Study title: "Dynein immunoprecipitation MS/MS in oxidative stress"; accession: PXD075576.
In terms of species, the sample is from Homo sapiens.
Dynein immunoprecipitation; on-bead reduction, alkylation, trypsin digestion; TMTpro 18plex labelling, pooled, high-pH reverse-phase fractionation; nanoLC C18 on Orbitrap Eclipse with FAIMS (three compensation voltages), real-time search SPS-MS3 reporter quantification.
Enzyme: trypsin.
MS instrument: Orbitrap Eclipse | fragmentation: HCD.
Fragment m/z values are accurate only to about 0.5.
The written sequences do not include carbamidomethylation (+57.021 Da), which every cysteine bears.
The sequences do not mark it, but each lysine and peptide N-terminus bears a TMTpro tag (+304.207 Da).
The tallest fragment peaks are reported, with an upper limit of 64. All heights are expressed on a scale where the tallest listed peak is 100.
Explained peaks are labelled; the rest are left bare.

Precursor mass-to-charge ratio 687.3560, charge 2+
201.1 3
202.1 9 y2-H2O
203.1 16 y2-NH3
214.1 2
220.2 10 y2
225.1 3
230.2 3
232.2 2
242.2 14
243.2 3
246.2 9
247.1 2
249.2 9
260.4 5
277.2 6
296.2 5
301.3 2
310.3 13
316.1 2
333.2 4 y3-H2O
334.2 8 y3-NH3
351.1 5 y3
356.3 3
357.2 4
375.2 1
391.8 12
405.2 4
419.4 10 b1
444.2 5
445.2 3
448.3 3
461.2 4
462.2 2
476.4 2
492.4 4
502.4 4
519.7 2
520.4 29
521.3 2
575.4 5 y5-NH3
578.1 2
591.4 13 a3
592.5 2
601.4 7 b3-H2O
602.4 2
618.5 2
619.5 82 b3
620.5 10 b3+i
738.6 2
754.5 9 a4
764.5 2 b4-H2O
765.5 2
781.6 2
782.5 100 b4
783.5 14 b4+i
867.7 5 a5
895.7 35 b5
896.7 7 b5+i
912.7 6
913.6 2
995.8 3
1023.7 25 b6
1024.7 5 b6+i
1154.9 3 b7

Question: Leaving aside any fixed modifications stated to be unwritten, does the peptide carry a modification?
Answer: No, nothing to report.

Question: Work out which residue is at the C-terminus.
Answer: That is serine (S).

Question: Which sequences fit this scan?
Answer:
  NSLYLQMNS (confidence 0.99)

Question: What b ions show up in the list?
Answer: b1, b3, b4, b5, b6 and b7.

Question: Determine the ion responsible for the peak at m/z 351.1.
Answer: At m/z 351.1: y3, corresponding to the last 3 residues (MNS), charge 1+.

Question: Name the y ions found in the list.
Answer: y2 and y3.